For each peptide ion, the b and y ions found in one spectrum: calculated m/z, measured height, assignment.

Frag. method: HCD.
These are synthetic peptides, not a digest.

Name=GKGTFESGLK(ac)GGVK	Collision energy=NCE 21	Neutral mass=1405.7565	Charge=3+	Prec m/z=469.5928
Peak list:
147.11/18 (y1)
186.12/10 (b2)
246.18/2 (y2)
265.67/18 (y5 2+)
303.20/6 (y3)
310.66/12 (b6 2+)
322.21/23 (y6 2+)
344.19/3 (b4)
350.72/28 (y7 2+)
354.17/8 (b7 2+)
360.22/81 (y4)
382.68/6 (b8 2+)
394.24/51 (y8 2+)
439.22/11 (b9 2+)
458.76/4 (y9 2+)
491.26/21 (b5)
524.28/15 (b10 2+)
530.33/100 (y5)
620.30/30 (b6)
643.41/22 (y6)
700.44/41 (y7)
707.34/13 (b7)
764.36/34 (b8)
787.47/39 (y8)
877.44/12 (b9)

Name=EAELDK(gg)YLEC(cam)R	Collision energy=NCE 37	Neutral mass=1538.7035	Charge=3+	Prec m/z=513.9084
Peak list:
175.12/21 (y1)
201.09/10 (b2)
289.14/2 (y4 2+)
330.13/4 (b3)
335.15/64 (y2)
464.19/98 (y3)
491.74/4 (y6 2+)
549.26/1 (y7 2+)
577.28/100 (y4)
605.80/1 (y8 2+)
740.34/74 (y5)
982.48/5 (y6)
1097.50/7 (y7)

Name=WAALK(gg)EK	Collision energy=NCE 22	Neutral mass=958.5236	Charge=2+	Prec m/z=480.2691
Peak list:
147.11/4 (y1)
258.12/59 (b2)
276.16/7 (y2)
329.16/19 (b3)
351.71/2 (y5 2+)
387.23/1 (y6 2+)
442.24/5 (b4)
518.29/18 (y3)
631.38/22 (y4)
684.38/5 (b5)
702.41/100 (y5)
773.45/38 (y6)
813.43/2 (b6)

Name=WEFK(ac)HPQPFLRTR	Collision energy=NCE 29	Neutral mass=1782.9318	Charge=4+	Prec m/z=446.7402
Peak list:
175.12/2 (y1)
316.13/2 (b2)
338.87/16 (y8 3+)
384.55/10 (y9 3+)
395.24/24 (y6 2+)
441.25/10 (y10 3+)
459.27/6 (y7 2+)
490.28/17 (y11 3+)
507.80/100 (y8 2+)
533.29/18 (y12 3+)
576.33/32 (y9 2+)
661.38/9 (y10 2+)
789.47/5 (y6)

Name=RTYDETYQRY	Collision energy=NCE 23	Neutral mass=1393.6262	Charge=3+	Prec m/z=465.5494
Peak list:
182.08/8 (y1)
233.62/1 (y3 2+)
258.16/4 (b2)
315.16/17 (y4 2+)
333.15/3 (b5 2+)
338.18/10 (y2)
365.68/10 (y5 2+)
383.67/6 (b6 2+)
421.22/11 (b3)
466.24/100 (y3)
536.25/39 (b4)
607.28/3 (b9 2+)
629.30/75 (y4)
665.29/61 (b5)
730.35/24 (y5)
766.34/35 (b6)
859.39/2 (y6)
929.40/2 (b7)

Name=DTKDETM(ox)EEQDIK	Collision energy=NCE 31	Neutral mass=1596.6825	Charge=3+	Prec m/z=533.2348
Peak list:
147.11/65 (y1)
217.08/24 (b2)
260.20/100 (y2)
345.18/6 (b3)
375.22/14 (y3)
454.71/6 (y7 2+)
460.20/13 (b4)
503.28/30 (y4)
589.25/19 (b5)
632.33/46 (y5)
690.29/30 (b6)
691.31/29 (y11 2+)
761.37/88 (y6)
837.33/6 (b7)
908.40/10 (y7)

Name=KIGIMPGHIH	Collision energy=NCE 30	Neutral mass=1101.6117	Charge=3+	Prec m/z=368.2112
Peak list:
156.08/39 (y1)
203.61/7 (y3 2+)
242.19/3 (b2)
269.16/24 (y2)
280.65/64 (y5 2+)
299.21/4 (b3)
346.17/8 (y6 2+)
406.22/24 (y3)
412.29/64 (b4)
431.22/1 (y8 2+)
463.24/32 (y4)
543.33/10 (b5)
560.29/100 (y5)
691.33/8 (y6)
861.44/3 (y8)

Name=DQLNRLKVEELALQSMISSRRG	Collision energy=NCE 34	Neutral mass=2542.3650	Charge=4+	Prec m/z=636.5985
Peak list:
232.14/3 (y2)
244.09/53 (b2)
314.16/7 (b5 2+)
357.18/5 (b3)
403.72/3 (y7 2+)
434.75/5 (b7 2+)
447.23/14 (y8 2+)
475.27/16 (y4)
484.29/28 (b8 2+)
511.26/19 (y9 2+)
548.81/12 (b9 2+)
559.30/2 (y15 3+)
562.31/3 (y5)
567.81/43 (y10 2+)
602.00/5 (y16 3+)
603.32/100 (y11 2+)
613.33/10 (b10 2+)
627.32/14 (b5)
659.87/64 (y12 2+)
661.36/7 (b17 3+)
669.87/5 (b11 2+)
691.72/5 (y18 3+)
705.39/7 (b12 2+)
724.39/78 (y13 2+)
729.74/31 (y19 3+)
740.40/24 (b6)
767.43/79 (y20 3+)
771.42/5 (b20 3+)
788.91/100 (y14 2+)
806.43/3 (y7)
838.44/52 (y15 2+)
868.50/24 (b7)
902.49/9 (y16 2+)
967.57/3 (b8)

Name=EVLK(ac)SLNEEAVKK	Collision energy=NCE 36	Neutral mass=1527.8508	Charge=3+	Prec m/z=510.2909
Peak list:
147.11/42 (y1)
229.12/26 (b2)
275.21/68 (y2)
374.28/26 (y3)
409.22/17 (y7 2+)
445.31/62 (y4)
465.77/12 (y8 2+)
509.28/20 (y9 2+)
574.36/49 (y5)
594.34/50 (y10 2+)
650.88/16 (y11 2+)
703.40/42 (y6)
817.44/95 (y7)
930.53/38 (y8)
1017.56/100 (y9)

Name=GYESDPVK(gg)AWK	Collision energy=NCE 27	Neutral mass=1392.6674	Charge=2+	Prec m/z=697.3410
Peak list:
147.11/18 (y1)
221.09/46 (b2)
333.19/13 (y2)
350.13/23 (b3)
404.23/19 (y3)
421.75/15 (y6 2+)
437.17/5 (b4)
479.26/3 (y7 2+)
522.78/3 (y8 2+)
552.19/10 (b5)
587.30/14 (y9 2+)
646.37/17 (y4)
668.83/4 (y10 2+)
745.44/5 (y5)
748.31/5 (b7)
842.49/100 (y6)
957.52/27 (y7)
990.45/7 (b8)
1044.55/69 (y8)
1061.49/6 (b9)
1173.59/28 (y9)
1247.57/9 (b10)

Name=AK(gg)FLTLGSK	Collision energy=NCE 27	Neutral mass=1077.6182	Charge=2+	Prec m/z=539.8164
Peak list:
147.11/4 (y1)
234.14/4 (y2)
291.17/14 (y3)
314.18/22 (b2)
404.25/9 (y4)
461.25/9 (b3)
504.30/24 (y8 2+)
505.30/19 (y5)
574.33/5 (b4)
618.38/21 (y6)
675.38/3 (b5)
765.45/100 (y7)
788.47/3 (b6)
845.49/1 (b7)
932.52/1 (b8)

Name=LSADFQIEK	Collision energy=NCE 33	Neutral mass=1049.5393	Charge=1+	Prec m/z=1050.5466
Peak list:
147.11/19 (y1)
201.12/20 (b2)
272.16/5 (b3)
387.19/74 (b4)
389.24/57 (y3)
517.30/45 (y4)
534.26/52 (b5)
662.31/100 (b6)
664.37/85 (y5)
775.40/29 (b7)
779.39/21 (y6)
850.43/20 (y7)
904.44/9 (b8)
937.46/17 (y8)